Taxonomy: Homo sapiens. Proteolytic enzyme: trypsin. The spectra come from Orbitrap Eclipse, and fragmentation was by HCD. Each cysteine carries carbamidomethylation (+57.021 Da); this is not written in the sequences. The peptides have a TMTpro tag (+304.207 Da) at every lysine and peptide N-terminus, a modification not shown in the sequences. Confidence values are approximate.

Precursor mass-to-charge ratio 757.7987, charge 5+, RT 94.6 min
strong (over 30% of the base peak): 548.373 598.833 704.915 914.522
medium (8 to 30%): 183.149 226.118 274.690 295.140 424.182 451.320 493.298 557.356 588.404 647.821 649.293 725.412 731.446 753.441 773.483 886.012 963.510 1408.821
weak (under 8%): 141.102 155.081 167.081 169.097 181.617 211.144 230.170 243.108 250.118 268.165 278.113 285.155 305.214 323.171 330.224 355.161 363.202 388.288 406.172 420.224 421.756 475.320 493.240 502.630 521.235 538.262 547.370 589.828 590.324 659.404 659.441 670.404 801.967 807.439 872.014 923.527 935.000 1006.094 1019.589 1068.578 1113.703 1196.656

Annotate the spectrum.
ion	m/z
internal PA-CO	141.102
internal GP	155.081
internal PA	169.097
internal PL-CO	183.149
internal PL	211.144
internal PQ	226.118
internal NGA	243.108
internal GPL	268.165
y2++	274.690
internal LNG	285.155
tag ion	305.214
internal PQP	323.171
internal PAGE	355.161
internal PPPA	363.202
internal PPPAG	420.224
y5-H3PO4++	421.756
y1+	451.320
b2+	475.320
y2+	548.373
b8++	557.356
b3+	588.404
y9-H3PO4++	598.833
y9++	647.821
y3-NH3+	659.404
b4+	659.441
b10++	670.404
b11-H3PO4++	704.915
b12-H3PO4++	753.441
y4+	773.483
b13-H3PO4++	801.967
b15-H3PO4++	886.012
b16-H3PO4++	914.522
b15++	935.000
b16++	963.510
b18-H3PO4++	1019.589
b18++	1068.578
b8+	1113.703
y9-H3PO4+	1196.656
b11-H3PO4+	1408.821

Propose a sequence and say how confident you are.
GLLAQGLRPES[Phospho]PPPAGPLLNGAPAGES[Phospho]PQPK [0.99]

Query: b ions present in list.
b2, b3, b4, b8, b10, b15, b16 and b18.

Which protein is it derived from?
Protein Niban 2 (NIBAN2, Q96TA1), residues 655 to 685.

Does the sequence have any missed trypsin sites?
There are none.